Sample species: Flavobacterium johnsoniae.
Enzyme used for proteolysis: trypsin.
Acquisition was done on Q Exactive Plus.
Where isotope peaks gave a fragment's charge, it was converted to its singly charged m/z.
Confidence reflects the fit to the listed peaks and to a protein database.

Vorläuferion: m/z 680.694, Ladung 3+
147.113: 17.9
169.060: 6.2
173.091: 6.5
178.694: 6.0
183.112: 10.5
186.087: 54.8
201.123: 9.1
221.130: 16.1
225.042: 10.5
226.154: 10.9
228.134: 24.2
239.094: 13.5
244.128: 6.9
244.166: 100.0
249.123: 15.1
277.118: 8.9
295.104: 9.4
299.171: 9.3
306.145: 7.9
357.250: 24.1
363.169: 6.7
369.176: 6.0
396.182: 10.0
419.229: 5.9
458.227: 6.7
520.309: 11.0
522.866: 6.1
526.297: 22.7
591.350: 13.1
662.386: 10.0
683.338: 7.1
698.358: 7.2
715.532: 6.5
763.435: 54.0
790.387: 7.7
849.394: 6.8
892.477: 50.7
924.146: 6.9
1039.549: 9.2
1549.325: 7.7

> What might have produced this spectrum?
  ANINLSSVTTFETAAYLPK [0.99]

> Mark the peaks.
y1 147.11
b2-NH3 169.06
internal-TA 173.09
internal-LS-H2O 183.11
b2 186.09
internal-LS 201.12
internal-TF-CO 221.13
y2-H2O 226.15
internal-NI 228.13
internal-TAA 244.13
y2 244.17
internal-TF 249.12
internal-FE 277.12
b3 299.17
internal-AAY 306.15
y3 357.25
internal-AAYL 419.23
y4 520.31
b5 526.30
y5 591.35
y6 662.39
b7-NH3 683.34
y7 763.44
y8 892.48
y9 1039.55

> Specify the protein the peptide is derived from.
TonB-linked outer membrane protein, SusC/RagA family (SAMN05444388_10228, A0A1M5IBV6), residues 255 to 273.

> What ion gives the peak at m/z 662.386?
m/z 662.386 is labelled y6, which refers to the last 6 residues (AAYLPK), charge 1+.

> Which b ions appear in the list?
b2, b3 and b5.

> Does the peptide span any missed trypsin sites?
No missed sites.